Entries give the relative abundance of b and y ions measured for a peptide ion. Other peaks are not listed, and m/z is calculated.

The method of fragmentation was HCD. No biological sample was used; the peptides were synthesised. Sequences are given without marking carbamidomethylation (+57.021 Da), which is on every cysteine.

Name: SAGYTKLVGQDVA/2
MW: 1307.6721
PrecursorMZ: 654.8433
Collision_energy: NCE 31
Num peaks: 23
159.076 68 b2
189.123 26 y2
216.098 34 b3
304.150 3 y3
379.161 13 b4
465.766 2 y9++
480.209 13 b5
489.230 4 y5
503.272 3 b10++
547.298 3 y10++
560.785 23 b11++
588.299 6 y6
608.304 11 b6
701.383 4 y7
721.388 38 b7
820.456 71 b8
829.478 8 y8
877.478 11 b9
930.525 17 y9
1005.536 13 b10
1093.589 3 y10
1120.563 100 b11
1150.610 11 y11

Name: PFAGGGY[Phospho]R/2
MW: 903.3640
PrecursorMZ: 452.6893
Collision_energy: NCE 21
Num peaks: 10
175.119 1 y1
245.128 39 b2
316.166 18 b3
373.187 4 b4
404.163 5 y7++
475.170 2 y3
532.192 8 y4
589.213 38 y5
660.250 100 y6
807.319 32 y7

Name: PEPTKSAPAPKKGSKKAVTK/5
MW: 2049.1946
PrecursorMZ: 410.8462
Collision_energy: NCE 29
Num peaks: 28
147.113 26 y1
227.103 59 b2
248.160 17 y2
273.684 15 y5++
277.153 4 b5++
316.206 6 y9+++
320.669 4 b6++
324.155 6 b3
347.229 9 y3
356.187 15 b7++
391.256 24 y11+++
409.758 21 y8++
411.571 8 b12+++
418.266 36 y4
425.203 11 b4
440.232 6 b9++
447.286 100 y13+++
470.965 11 y14+++
473.806 20 y9++
499.975 18 y15+++
502.288 8 b15+++
537.853 13 y10++
546.361 12 y5
586.380 72 y11++
621.898 16 y12++
670.425 37 y13++
749.459 7 y15++
818.509 9 y8

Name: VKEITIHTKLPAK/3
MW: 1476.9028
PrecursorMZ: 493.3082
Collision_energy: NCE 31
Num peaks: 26
147.113 39 y1
218.150 6 y2
228.171 16 b2
315.203 30 y3
329.218 2 y6++
357.213 9 b3
397.748 17 y7++
411.248 4 b7++
428.287 8 y4
454.290 18 y8++
470.297 1 b4
504.814 18 y9++
525.819 1 b9++
556.382 6 y5
561.356 20 y10++
571.345 2 b5
582.361 3 b10++
625.877 100 y11++
630.887 3 b11++
657.429 18 y6
684.429 3 b6
689.924 34 y12++
794.488 14 y7
907.572 4 y8
1008.620 5 y9
1121.704 1 y10

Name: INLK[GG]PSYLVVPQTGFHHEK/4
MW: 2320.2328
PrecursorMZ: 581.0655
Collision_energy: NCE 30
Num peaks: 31
147.113 2 y1
228.134 16 b2
276.155 2 y2
292.182 1 b4++
341.218 5 b3
360.846 4 y9+++
413.214 5 y3
465.756 2 b7++
492.238 1 y8++
522.298 4 b8++
540.765 100 y9++
550.273 2 y4
571.832 1 b9++
580.302 1 y15+++
583.356 5 b4
590.299 21 y10++
639.833 7 y11++
661.015 1 y16+++
696.375 5 y12++
754.363 6 y6
767.441 1 b6
777.907 1 y13++
821.423 1 y14++
855.411 14 y7
869.949 3 y15++
930.504 10 b7
983.469 3 y8
1043.588 5 b8
1080.522 26 y9
1142.657 2 b9
1179.591 3 y10

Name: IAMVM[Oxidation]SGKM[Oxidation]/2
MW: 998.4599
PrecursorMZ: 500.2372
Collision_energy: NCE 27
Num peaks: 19
166.053 22 y1
185.128 84 b2
293.122 3 y5++
294.148 6 y2
316.169 29 b3
342.656 15 y6++
351.170 10 y3
408.177 58 y7++
415.237 7 b4
438.202 35 y4
443.695 18 y8++
562.273 4 b5
585.237 79 y5
649.305 1 b6
684.305 62 y6
706.326 1 b7
815.346 100 y7
834.421 5 b8
886.383 68 y8

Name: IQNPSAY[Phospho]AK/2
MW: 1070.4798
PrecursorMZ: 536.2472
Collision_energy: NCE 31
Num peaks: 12
147.113 7 y1
218.150 4 y2
242.150 60 b2
356.193 14 b3
358.654 16 y6++
415.676 2 y7++
461.180 16 y3
479.705 2 y8++
532.217 13 y4
619.249 31 y5
716.302 100 y6
830.344 64 y7

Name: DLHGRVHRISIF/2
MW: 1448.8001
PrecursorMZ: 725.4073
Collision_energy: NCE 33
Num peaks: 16
166.086 8 y1
229.118 2 b2
279.170 2 y2
366.177 11 b3
408.217 3 b7++
486.268 10 b8++
542.822 9 y9++
579.300 5 b5
586.326 8 b10++
611.352 10 y10++
635.388 3 y5
642.868 9 b11++
667.894 100 y11++
772.446 7 y6
815.427 4 b7
871.515 6 y7

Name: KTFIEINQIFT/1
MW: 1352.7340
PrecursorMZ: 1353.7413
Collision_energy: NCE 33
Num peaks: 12
230.150 8 b2
267.134 4 y2
377.218 11 b3
490.302 33 b4
619.345 82 b5
622.320 2 y5
732.429 100 b6
735.404 4 y6
846.472 39 b7
974.531 80 b8
1087.615 52 b9
1234.683 18 b10

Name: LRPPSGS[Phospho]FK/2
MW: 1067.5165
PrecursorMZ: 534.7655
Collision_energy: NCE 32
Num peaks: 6
147.113 85 y1
270.192 100 b2
294.181 24 y2
551.330 13 b5
608.352 13 b6
799.339 19 y7

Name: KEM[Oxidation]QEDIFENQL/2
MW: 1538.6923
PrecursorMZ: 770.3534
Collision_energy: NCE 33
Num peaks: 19
132.102 10 y1
258.145 3 b2
260.160 27 y2
374.203 13 y3
389.158 14 b6++
405.180 29 b3
445.700 4 b7++
519.234 10 b8++
533.239 9 b4
583.755 3 b9++
640.777 2 b10++
650.314 4 y5
662.281 19 b5
704.806 16 b11++
777.308 71 b6
890.392 100 b7
1037.461 36 b8
1166.503 19 b9
1280.546 10 b10

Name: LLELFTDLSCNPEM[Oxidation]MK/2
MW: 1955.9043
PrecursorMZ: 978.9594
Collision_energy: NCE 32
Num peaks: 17
147.113 12 y1
227.175 85 b2
278.153 7 y2
356.218 100 b3
425.189 18 y3
469.302 15 b4
616.370 4 b5
651.284 63 y5
765.327 14 y6
832.445 6 b7
925.358 24 y7
1012.390 47 y8
1125.474 25 y9
1240.501 23 y10
1341.548 44 y11
1488.617 25 y12
1601.701 6 y13